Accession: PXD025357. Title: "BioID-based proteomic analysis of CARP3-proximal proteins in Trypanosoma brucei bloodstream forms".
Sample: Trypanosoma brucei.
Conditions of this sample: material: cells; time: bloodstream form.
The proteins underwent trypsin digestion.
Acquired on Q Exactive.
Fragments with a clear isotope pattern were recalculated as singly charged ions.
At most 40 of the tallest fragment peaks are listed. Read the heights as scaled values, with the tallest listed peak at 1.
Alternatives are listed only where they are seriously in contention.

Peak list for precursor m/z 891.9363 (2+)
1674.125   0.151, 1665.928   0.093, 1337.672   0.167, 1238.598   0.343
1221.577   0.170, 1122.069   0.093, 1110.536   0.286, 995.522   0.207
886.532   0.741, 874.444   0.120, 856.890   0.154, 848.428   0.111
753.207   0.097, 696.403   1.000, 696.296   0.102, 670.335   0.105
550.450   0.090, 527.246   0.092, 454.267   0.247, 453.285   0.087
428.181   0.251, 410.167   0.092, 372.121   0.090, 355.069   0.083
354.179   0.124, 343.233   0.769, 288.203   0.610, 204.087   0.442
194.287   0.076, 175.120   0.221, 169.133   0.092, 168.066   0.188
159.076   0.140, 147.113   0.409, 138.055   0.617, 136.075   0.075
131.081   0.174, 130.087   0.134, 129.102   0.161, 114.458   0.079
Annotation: y1 = 147.113, y3 = 343.233, y6 = 696.403, y9 = 995.522, y10 = 1110.536, y11 = 1238.598, y12 = 1337.672, y16++ = 848.428, b2 = 159.076, y1-H2O = 129.102, y1-NH3 = 130.087, y4-NH3 = 454.267, y11-NH3 = 1221.577, b5-H2O = 428.181, b6-H2O = 527.246, a2 = 131.081, internal-PQQ = 354.179
Proposed peptide: SAEGTVQDGQNPQQPVK
How sure: 99%
Modifications: none
Elemental formula: C73H119N23O29
Precursor mass error: +2.0 ppm
Explained intensity: 52%
Cleavages seen: 9 of 16
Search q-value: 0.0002
Protein match: EF-hand domain-containing protein (Tb10.389.1340, Q389A4)
Organism: Trypanosoma brucei
Order not shown by the fragments: E3-T5, G9-N11, P12-Q14, P15-V16